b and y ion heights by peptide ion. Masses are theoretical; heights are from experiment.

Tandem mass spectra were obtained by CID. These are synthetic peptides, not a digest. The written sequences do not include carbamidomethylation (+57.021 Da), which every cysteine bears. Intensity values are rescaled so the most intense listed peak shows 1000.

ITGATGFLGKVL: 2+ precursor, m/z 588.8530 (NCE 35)
215.139(69) [b2]  231.170(112) [y2]  272.160(10) [b3]  338.723(1) [y6^2+]  343.198(52) [b4]
359.265(42) [y3]  416.287(215) [y4]  444.245(46) [b5]  453.276(1) [y9^2+]  473.771(300) [b10^2+]
481.787(10) [y10^2+]  501.267(35) [b6]  523.306(1000) [b11^2+]  529.371(112) [y5]  532.311(57) [y11^2+]
648.335(86) [b7]  676.439(57) [y6]  733.461(186) [y7]  761.419(175) [b8]  818.441(81) [b9]
834.508(148) [y8]  905.545(19) [y9]  946.536(514) [b10]  962.567(297) [y10]  1045.604(269) [b11]
1063.615(53) [y11]

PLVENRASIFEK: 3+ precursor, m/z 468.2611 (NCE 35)
147.113(11) [y1]  211.144(69) [b2]  212.116(8) [y3^2+]  268.658(1) [y4^2+]  276.155(6) [y2]
310.213(14) [b3]  312.174(1) [y5^2+]  347.692(1) [y6^2+]  355.203(11) [b6^2+]  390.722(6) [b7^2+]
423.224(12) [y3]  425.743(10) [y7^2+]  434.238(13) [b8^2+]  439.255(34) [b4]  482.764(172) [y8^2+]
490.780(16) [b9^2+]  536.308(6) [y4]  547.285(71) [y9^2+]  553.298(5) [b5]  564.314(16) [b10^2+]
596.820(1000) [y10^2+]  623.340(7) [y5]  628.835(48) [b11^2+]  653.362(391) [y11^2+]  694.377(8) [y6]
709.399(3) [b6]  780.436(4) [b7]  850.478(2) [y7]  867.468(6) [b8]  964.521(1) [y8]
980.552(10) [b9]  1093.564(1) [y9]  1127.621(2) [b10]

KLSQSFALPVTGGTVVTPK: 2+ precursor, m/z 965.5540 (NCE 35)
329.218(8) [b3]  345.213(37) [y3]  430.248(3) [y9^2+]  444.282(15) [y4]  457.277(6) [b4]
528.308(7) [y11^2+]  536.313(5) [b10^2+]  543.350(10) [y5]  544.309(17) [b5]  615.348(11) [b12^2+]
620.369(5) [y13^2+]  644.398(15) [y6]  691.377(49) [b6]  694.383(18) [b14^2+]  701.419(19) [y7]
737.419(4) [y15^2+]  758.441(57) [y8]  762.414(93) [b7]  793.451(9) [b16^2+]  801.448(6) [y16^2+]
859.488(86) [y9]  875.499(560) [b8]  892.501(14) [b18^2+]  901.507(27) [y18^2+]  958.557(11) [y10]
972.551(5) [b9]  1055.609(1000) [y11]  1071.620(64) [b10]  1168.694(203) [y12]  1172.667(39) [b11]
1229.689(16) [b12]  1239.731(194) [y13]  1286.710(9) [b13]  1386.799(77) [y14]  1387.758(50) [b14]
1473.831(65) [y15]  1486.826(34) [b15]  1585.895(88) [b16]  1601.890(15) [y16]  1686.943(103) [b17]
1688.922(26) [y17]  1783.995(1) [b18]  1802.006(5) [y18]

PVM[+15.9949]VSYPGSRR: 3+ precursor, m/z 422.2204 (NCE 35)
166.114(4) [y2^2+]  175.119(16) [y1]  197.128(204) [b2]  238.140(2) [y4^2+]  286.667(50) [y5^2+]
331.220(6) [y2]  344.164(106) [b3]  368.198(36) [y6^2+]  411.714(326) [y7^2+]  418.252(1) [y3]
443.232(17) [b4]  461.249(380) [y8^2+]  475.274(15) [y4]  530.264(15) [b5]  534.766(1000) [y9^2+]
572.326(20) [y5]  584.301(373) [y10^2+]  693.328(5) [b6]  790.380(1) [b7]  822.422(1) [y7]
847.402(1) [b8]

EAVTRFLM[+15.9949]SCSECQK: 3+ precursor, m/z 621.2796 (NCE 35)
201.087(20) [b2]  218.105(3) [y3^2+]  275.171(41) [y2]  279.156(5) [b5^2+]  300.155(17) [b3]
326.142(46) [y5^2+]  352.690(14) [b6^2+]  401.203(15) [b4]  406.157(56) [y6^2+]  409.232(20) [b7^2+]
435.202(197) [y3]  449.673(156) [y7^2+]  482.750(58) [b8^2+]  523.191(255) [y8^2+]  526.266(175) [b9^2+]
557.304(91) [b5]  564.245(348) [y4]  606.281(297) [b10^2+]  649.797(72) [b11^2+]  651.277(1000) [y5]
653.267(162) [y10^2+]  704.373(48) [b6]  714.318(79) [b12^2+]  731.318(200) [y11^2+]  781.842(458) [y12^2+]
794.334(133) [b13^2+]  811.307(167) [y6]  817.457(64) [b7]  831.376(350) [y13^2+]  858.363(98) [b14^2+]
898.339(407) [y7]  964.492(25) [b8]  1045.375(159) [y8]  1051.524(11) [b9]  1158.459(8) [y9]
1211.555(5) [b10]  1305.527(4) [y10]  1427.629(1) [b12]

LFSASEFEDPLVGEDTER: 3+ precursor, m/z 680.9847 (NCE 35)
203.108(3) [y3^2+]  261.160(118) [b2]  304.162(12) [y2]  348.192(31) [b3]  353.654(25) [y6^2+]
403.188(39) [y7^2+]  405.209(21) [y3]  419.229(46) [b4]  506.261(30) [b5]  508.256(141) [y9^2+]
520.236(115) [y4]  565.770(43) [y10^2+]  630.291(98) [y11^2+]  635.304(191) [b6]  649.279(197) [y5]
703.825(98) [y12^2+]  706.300(987) [y6]  768.347(83) [y13^2+]  782.372(77) [b7]  805.369(224) [y7]
811.863(116) [y14^2+]  890.897(1000) [y16^2+]  911.415(126) [b8]  918.453(36) [y8]  964.431(27) [y17^2+]
1015.505(25) [y9]  1026.442(271) [b9]  1123.494(124) [b10]  1130.532(35) [y10]  1236.578(621) [b11]
1259.575(4) [y11]  1335.647(53) [b12]  1392.668(18) [b13]

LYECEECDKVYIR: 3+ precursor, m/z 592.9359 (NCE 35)
175.119(1) [y1]  226.137(1) [y3^2+]  277.155(79) [b2]  288.203(4) [y2]  339.719(7) [y5^2+]
397.232(2) [y6^2+]  406.197(19) [b3]  451.266(21) [y3]  477.247(22) [y7^2+]  541.769(30) [y8^2+]
550.335(14) [y4]  566.228(5) [b4]  606.290(34) [y9^2+]  614.236(2) [b9^2+]  663.771(4) [b10^2+]
678.430(10) [y5]  686.305(210) [y10^2+]  695.271(5) [b5]  745.302(5) [b11^2+]  750.827(1000) [y11^2+]
793.457(2) [y6]  824.313(7) [b6]  832.358(218) [y12^2+]  953.487(1) [y7]  984.344(1) [b7]
1082.530(1) [y8]  1099.371(5) [b8]  1211.573(1) [y9]  1227.466(1) [b9]  1326.534(2) [b10]

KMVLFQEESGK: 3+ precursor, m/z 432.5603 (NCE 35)
147.113(14) [y1]  180.109(1) [b3^2+]  204.134(42) [y2]  210.608(4) [y4^2+]  236.651(14) [b4^2+]
260.143(32) [b2]  275.129(55) [y5^2+]  291.166(94) [y3]  310.185(228) [b5^2+]  339.159(388) [y6^2+]
359.211(176) [b3]  374.215(551) [b6^2+]  412.693(193) [y7^2+]  420.209(298) [y4]  438.736(119) [b7^2+]
469.235(150) [y8^2+]  472.295(787) [b4]  503.257(107) [b8^2+]  518.769(95) [y9^2+]  546.773(51) [b9^2+]
549.251(1000) [y5]  575.284(18) [b10^2+]  584.289(41) [y10^2+]  619.364(438) [b5]  677.310(292) [y6]
747.422(66) [b6]  824.378(13) [y7]  876.465(7) [b7]  937.463(1) [y8]